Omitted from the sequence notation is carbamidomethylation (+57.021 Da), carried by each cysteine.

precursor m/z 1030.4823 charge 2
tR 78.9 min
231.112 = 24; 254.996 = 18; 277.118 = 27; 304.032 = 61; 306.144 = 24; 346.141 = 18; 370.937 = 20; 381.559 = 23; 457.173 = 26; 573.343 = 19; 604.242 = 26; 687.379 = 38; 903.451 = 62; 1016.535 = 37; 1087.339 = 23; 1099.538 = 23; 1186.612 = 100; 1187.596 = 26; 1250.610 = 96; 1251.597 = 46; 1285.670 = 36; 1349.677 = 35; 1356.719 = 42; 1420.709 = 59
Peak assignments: y(5) = 573.343 | y(6) = 687.379 | y(8) = 903.451 | y(9) = 1016.535 | y(11) = 1250.610 | y(12) = 1349.677 | y(13) = 1420.709 | b(2) = 277.118 | y(11)-CH4SO = 1186.612 | y(12)-CH4SO = 1285.670 | y(13)-CH4SO = 1356.719 | internal SFA = 306.144
ID: EFESFAVSM[+15.9949]LTDNGEVLR
Probability correct: 0.90
Other possibilities: none in contention
PTMs: oxidation on M9; Chemical formula: C89H138N22O32S; Mass error: -3.3 ppm; Matched intensity: 63%; Residues the ladder does not order: E1-F2, E3-F5, S8-M9, T11-D12, G14-R18

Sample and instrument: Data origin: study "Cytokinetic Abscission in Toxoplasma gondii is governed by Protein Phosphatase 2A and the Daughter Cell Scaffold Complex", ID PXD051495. The biological material was derived from Toxoplasma gondii. Proteins were proteolysed with trypsin. The peptides were measured on Q Exactive HF.